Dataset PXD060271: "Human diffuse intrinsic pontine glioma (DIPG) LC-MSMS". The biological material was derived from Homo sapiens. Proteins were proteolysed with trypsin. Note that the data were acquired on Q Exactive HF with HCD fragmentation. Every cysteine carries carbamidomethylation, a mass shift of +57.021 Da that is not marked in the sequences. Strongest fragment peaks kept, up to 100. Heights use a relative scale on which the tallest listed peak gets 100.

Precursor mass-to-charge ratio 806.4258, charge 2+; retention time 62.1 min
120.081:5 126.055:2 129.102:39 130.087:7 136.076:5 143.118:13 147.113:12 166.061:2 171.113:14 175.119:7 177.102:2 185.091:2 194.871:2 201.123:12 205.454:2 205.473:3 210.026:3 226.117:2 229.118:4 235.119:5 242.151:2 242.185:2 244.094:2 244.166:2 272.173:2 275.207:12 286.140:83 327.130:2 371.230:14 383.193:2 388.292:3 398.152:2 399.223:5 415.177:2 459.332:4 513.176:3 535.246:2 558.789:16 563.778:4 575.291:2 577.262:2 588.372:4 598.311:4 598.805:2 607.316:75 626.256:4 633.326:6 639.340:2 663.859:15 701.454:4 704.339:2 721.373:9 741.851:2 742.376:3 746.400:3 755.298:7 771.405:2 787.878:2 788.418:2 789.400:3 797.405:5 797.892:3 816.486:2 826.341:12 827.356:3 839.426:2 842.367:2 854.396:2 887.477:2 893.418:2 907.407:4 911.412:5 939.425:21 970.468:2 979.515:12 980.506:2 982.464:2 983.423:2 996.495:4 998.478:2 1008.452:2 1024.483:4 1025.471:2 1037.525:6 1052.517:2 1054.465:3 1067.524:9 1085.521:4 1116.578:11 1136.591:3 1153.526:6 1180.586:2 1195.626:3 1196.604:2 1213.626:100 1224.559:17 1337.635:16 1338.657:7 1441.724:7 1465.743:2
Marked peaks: 147.11 (y1 +K) | 275.21 (y2 +K) | 388.29 (y3 +L) | 459.33 (y4 +A) | 588.37 (y5 +E) | 701.45 (y6 +I) | 816.49 (y7 +D) | 979.52 (y8 +M[Dioxidation]) | 1116.58 (y9 +H) | 558.79 (y9^2+) | 1213.63 (y10 +P) | 607.32 (y10^2+) | 663.86 (y11^2+ +I) | 1441.72 (y12 +D) | 721.37 (y12^2+) | 171.11 (b2 +AV) | 286.14 (b3 +D) | 399.22 (b4 +I) | 633.33 (b6 +PH) | 1024.48 (b9 +M[Dioxidation]DI) | 1153.53 (b10 +E) | 577.26 (b10^2+) | 1224.56 (b11 +A) | 1337.64 (b12 +L) | 1465.74 (b13 +K) | 129.10 (y1-18) | 130.09 (y1-17) | 1195.63 (y10-18) | 1196.60 (y10-17) | 598.31 (y10-18^2+) | 598.81 (y10-17^2+) | 143.12 (a2) | 371.23 (a4) | 201.12 (internal DI-28) | 229.12 (internal DI) | 235.12 (internal PH) | 242.19 (internal LK) | 398.15 (internal PHM[Dioxidation]) | 513.18 (internal PHM[Dioxidation]D) | 755.30 (internal PHM[Dioxidation]DIE)
Proposed peptides:
1. AVDIPHM[Dioxidation]DIEALKK: strong, 90%
Modified residues: dioxidation on M7
Chemical formula: C70H118N18O23S
Error: +2.0 ppm
Matched intensity: 74%
Backbone bonds with an ion: 12 of 13
Protein match: Large ribosomal subunit protein uL1 (RPL10A, P62906)
Neutral mass: 1610.837 Da
Residues the ladder does not order: A1-V2